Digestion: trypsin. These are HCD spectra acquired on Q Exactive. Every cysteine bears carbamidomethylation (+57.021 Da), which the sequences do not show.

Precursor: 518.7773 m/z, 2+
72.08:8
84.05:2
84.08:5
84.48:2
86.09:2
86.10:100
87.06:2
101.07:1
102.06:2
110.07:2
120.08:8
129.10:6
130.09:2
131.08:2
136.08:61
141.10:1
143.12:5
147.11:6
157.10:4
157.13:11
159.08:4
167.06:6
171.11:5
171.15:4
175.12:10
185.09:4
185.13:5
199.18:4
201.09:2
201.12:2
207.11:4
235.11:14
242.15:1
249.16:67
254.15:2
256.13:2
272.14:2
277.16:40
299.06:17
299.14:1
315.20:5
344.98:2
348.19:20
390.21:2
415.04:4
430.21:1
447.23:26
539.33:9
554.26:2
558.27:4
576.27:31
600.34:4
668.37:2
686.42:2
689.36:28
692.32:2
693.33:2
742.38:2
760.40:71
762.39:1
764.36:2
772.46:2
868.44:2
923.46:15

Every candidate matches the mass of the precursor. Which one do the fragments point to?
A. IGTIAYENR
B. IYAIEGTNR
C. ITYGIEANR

Which one? B, IYAIEGTNR.

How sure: near certain, 99%
Annotated peaks:
* 175.12 = y_1
* 390.21 = y_3
* 447.23 = y_4
* 576.27 = y_5
* 689.36 = y_6
* 760.40 = y_7
* 923.46 = y_8
* 277.16 = b_2
* 348.19 = b_3
* 272.14 = y_2-NH3
* 430.21 = y_4-NH3
* 558.27 = y_5-H2O
* 742.38 = y_7-H2O
* 249.16 = a_2
* 131.08 = int GT-CO
* 157.13 = int AI-CO
* 159.08 = int GT
* 185.13 = int AI
* 207.11 = int YA-CO
* 235.11 = int YA
* 84.05 = Imm-E-H2O
* 86.10 = Imm-L/I
* 87.06 = Imm-N
* 102.06 = Imm-E
* 136.08 = Imm-Y